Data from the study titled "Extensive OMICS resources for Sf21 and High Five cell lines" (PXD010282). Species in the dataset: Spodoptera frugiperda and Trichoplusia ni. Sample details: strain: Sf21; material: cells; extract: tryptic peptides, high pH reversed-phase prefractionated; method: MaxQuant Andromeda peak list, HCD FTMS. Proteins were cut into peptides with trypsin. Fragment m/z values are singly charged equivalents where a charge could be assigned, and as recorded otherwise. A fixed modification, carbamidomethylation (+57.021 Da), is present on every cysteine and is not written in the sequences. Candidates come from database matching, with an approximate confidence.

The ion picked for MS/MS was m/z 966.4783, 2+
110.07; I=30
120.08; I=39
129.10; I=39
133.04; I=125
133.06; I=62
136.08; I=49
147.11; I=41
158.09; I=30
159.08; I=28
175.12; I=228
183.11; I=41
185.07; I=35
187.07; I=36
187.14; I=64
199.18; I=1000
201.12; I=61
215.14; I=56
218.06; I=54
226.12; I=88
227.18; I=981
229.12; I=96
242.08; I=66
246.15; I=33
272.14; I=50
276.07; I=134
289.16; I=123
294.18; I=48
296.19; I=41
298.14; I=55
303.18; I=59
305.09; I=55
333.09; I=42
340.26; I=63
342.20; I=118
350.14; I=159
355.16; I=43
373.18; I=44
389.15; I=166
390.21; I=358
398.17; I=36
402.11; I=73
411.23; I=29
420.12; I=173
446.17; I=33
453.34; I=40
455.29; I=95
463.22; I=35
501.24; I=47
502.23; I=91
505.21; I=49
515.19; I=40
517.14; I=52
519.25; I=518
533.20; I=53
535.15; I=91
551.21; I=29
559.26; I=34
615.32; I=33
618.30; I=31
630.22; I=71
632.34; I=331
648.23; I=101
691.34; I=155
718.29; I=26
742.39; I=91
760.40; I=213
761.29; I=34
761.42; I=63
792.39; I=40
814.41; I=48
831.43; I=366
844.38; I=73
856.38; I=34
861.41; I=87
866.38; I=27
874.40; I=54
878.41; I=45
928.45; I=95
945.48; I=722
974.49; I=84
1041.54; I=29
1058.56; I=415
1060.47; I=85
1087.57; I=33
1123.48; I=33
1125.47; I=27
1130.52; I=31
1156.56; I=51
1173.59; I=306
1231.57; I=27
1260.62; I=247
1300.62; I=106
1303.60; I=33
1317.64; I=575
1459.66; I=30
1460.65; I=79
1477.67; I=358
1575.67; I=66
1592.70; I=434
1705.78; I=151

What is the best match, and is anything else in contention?
1) LLLDCGSDINAQIETNR, confident, 99%

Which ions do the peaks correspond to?
immonium C(cam) = 133.04 | y(1)-NH3 = 158.09 | y(1) = 175.12 | a(2) = 199.18 | int LD-CO = 201.12 | int CG = 218.06 | b(2) = 227.18 | int LD = 229.12 | y(2)-NH3 = 272.14 | int DC = 276.07 | y(2) = 289.16 | int CGS = 305.09 | int DCG = 333.09 | b(3) = 340.26 | int LLD = 342.20 | y(3)-NH3 = 373.18 | int LDC = 389.15 | y(3) = 390.21 | int DCGS = 420.12 | int LDCG = 446.17 | b(4) = 455.29 | y(4)-H2O = 501.24 | int LLDC = 502.23 | y(4) = 519.25 | b(5) = 615.32 | y(5) = 632.34 | y(6)-H2O = 742.39 | y(6) = 760.40 | y(7)-NH3 = 814.41 | y(7) = 831.43 | y(15)-H2O++ = 844.38 | b(8)-H2O = 856.38 | b(8) = 874.40 | y(8)-NH3 = 928.45 | y(8) = 945.48 | y(9)-NH3 = 1041.54 | y(9) = 1058.56 | y(10)-NH3 = 1156.56 | y(10) = 1173.59 | y(11) = 1260.62 | b(12) = 1300.62 | y(12) = 1317.64 | y(13)-H2O = 1459.66 | y(13)-NH3 = 1460.65 | y(13) = 1477.67 | y(14)-NH3 = 1575.67 | y(14) = 1592.70 | y(15) = 1705.78

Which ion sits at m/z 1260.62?
The peak at m/z 1260.62 is the ion y(11), which here means the last 11 residues (SDINAQIETNR), charge 1+.

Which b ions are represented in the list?
b2, b3, b4, b5, b8 and b12.

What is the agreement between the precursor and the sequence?
We calculate m/z 966.4782, so the error is +0.1 ppm.

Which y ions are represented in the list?
y1, y2, y3, y4, y5, y6, y7, y8, y9, y10, y11, y12, y13, y14 and y15.